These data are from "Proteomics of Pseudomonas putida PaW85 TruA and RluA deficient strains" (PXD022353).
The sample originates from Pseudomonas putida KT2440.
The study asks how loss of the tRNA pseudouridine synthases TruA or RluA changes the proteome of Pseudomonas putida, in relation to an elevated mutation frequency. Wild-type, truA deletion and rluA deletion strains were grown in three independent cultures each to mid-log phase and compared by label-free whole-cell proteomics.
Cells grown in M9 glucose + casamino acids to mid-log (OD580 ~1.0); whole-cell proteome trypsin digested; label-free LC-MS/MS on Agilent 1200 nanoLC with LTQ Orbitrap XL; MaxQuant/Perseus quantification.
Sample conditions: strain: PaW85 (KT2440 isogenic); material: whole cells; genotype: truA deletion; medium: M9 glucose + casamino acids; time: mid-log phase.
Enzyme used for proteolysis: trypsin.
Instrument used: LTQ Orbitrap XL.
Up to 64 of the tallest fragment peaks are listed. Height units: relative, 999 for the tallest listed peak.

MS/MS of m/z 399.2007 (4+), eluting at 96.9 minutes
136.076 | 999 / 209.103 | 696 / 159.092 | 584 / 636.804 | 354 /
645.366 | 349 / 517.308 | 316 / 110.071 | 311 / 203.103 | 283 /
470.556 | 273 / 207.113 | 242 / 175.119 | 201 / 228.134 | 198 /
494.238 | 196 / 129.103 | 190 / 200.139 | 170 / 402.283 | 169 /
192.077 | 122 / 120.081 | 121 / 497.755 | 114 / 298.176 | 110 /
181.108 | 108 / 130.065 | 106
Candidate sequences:
  IAHYDYWQDKVR (secure, 99%)
Chemical formula: C74H104N20O20 | Calculated mass: 1592.7736 Da | Precursor mass error: +0.1 ppm | Explained intensity: 75% | Protein's organism: Pseudomonas putida
Matched peaks: imm(H) at 110.071, imm(Y) at 136.076, imm(W) at 159.092, y1 at 175.119, internal AH-28 at 181.108, internal AH at 209.103, y3 at 402.283, y10^3 at 470.556, y11^3 at 494.238, y7^2 at 497.755, y4 at 517.308, y9^2 at 636.804, y5 at 645.366